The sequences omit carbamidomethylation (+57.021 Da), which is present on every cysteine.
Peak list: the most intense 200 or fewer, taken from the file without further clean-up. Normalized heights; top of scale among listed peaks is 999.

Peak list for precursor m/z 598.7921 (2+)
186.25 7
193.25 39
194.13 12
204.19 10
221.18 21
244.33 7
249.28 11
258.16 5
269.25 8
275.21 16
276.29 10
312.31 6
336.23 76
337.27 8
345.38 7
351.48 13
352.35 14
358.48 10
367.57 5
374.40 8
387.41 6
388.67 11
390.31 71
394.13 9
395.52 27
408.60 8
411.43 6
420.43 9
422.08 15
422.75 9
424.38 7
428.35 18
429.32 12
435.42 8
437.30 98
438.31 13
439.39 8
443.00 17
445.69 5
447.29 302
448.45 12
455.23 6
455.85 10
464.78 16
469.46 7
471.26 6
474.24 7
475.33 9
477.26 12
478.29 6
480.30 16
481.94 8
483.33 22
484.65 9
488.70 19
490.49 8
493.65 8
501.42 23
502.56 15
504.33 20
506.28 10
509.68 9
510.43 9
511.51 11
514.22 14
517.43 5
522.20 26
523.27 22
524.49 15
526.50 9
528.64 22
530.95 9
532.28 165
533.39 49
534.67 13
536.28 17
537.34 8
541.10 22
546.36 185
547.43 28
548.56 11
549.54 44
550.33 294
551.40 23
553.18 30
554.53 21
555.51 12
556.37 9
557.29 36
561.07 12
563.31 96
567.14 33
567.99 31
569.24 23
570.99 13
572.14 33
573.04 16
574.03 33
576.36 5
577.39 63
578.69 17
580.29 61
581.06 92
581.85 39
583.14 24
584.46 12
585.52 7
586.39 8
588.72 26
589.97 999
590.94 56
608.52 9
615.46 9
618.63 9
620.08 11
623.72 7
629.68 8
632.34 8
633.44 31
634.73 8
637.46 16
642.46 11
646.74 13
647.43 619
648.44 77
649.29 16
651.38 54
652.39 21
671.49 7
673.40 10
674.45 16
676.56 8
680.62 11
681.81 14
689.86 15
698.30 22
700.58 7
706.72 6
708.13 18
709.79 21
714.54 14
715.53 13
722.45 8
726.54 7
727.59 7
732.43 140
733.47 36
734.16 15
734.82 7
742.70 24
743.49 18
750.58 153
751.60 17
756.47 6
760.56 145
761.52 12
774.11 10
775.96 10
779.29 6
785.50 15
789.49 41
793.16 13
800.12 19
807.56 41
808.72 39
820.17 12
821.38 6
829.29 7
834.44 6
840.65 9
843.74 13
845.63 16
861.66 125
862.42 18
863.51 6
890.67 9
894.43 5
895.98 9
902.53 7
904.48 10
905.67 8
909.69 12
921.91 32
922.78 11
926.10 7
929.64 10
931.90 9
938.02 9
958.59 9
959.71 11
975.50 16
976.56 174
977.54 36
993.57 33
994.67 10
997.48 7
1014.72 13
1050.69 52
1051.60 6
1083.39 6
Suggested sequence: GYDTLTVGDAGK (high, 99%)
Molecular formula: C51H81N13O20; Calculated mass: 1195.5721 Da; Precursor error: -2.0 ppm; Intensity explained: 63%; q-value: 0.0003; Observed mass: 1195.570 Da; Residues whose order the peaks leave open: G1-Y2, D9-A10
Interpreted peaks: 390.31 y4; 447.29 y5; 546.36 y6; 647.43 y7; 760.56 y8; 861.66 y9; 976.56 y10; 221.18 b2; 336.23 b3; 437.30 b4; 550.33 b5; 651.38 b6; 750.58 b7; 807.56 b8; 993.57 b10; 1050.69 b11; 532.28 b5-H2O; 633.44 b6-H2O; 732.43 b7-H2O; 789.49 b8-H2O; 193.25 a2; 589.97 precursor-H2O++; 438.31 b4 isotope; 448.45 y5 isotope; 533.39 b5-H2O isotope; 547.43 y6 isotope; 551.40 b5 isotope; 648.44 y7 isotope; 652.39 b6 isotope; 733.47 b7-H2O isotope; 751.60 b7 isotope; 761.52 y8 isotope; 977.54 y10 isotope; 994.67 b10 isotope; 1051.60 b11 isotope

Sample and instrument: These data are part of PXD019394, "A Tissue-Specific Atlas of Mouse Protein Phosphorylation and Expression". Taxon: Mus musculus. Recorded for this sample: run type: fraction series; material: brain; extract: whole proteome, in-gel tryptic digest; fraction: 1. For digestion, trypsin was used. Which instrument and fragmentation? LTQ Orbitrap and CID. Expect fragment mass errors of up to 0.5 m/z.